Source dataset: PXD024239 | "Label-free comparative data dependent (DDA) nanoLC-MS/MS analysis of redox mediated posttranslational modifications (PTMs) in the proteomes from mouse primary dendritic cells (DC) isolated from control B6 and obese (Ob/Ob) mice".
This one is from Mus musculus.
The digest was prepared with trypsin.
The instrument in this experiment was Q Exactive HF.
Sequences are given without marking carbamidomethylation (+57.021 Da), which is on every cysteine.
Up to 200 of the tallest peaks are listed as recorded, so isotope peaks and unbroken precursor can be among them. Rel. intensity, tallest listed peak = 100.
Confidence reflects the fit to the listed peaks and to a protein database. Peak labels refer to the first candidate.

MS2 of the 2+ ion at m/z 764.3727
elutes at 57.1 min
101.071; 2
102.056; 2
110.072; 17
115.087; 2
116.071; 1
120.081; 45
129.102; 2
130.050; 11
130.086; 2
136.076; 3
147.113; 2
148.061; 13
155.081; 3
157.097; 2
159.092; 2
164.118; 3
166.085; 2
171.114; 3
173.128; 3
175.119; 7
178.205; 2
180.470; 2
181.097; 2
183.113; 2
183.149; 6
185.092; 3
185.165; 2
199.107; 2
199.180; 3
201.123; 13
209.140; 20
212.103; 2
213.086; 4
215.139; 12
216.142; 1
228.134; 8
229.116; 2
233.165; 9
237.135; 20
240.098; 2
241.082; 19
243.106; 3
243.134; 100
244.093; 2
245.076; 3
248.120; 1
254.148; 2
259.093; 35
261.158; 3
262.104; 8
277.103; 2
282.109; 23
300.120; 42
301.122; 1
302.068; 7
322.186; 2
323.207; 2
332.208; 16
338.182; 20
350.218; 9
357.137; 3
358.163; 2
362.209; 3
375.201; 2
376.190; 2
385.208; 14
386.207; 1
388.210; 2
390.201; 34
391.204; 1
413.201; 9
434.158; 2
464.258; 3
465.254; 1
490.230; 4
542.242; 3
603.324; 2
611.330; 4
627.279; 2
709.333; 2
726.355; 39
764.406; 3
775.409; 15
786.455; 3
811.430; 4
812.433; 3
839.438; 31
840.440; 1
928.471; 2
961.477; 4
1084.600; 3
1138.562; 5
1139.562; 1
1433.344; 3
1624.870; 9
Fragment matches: 148.061: y1 +E, 277.103: y2 +E, 237.135: b2 +HV, 350.218: b3 +I, 464.258: b4 +N, 611.330: b5 +F, 726.355: b6 +D, 839.438: b7 +L, 1138.562: b10 +PSD, 130.050: y1-H2O, 259.093: y2-H2O, 332.208: b3-H2O, 709.333: b6-NH3, 209.140: a2, 282.109: int(PSD-H2O), 300.120: int(PSD), 358.163: int(DIE), 375.201: int(INF), 413.201: int(DLPS), 490.230: int(INFD), 542.242: int(PSDIE), 102.056: immonium E, 110.072: immonium H, 120.081: immonium F, 301.122: int(PSD)+i, 840.440: b7+i, 1139.562: b10+i
Top candidate: HVINFDLPSDIEE - firm, 99%
Elemental formula: C68H102N16O24
Theoretical neutral mass: 1526.7253 Da
Mass error: +3.6 ppm
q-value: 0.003
Neutral mass: 1526.731 Da
Specificity: one end was not made by the enzyme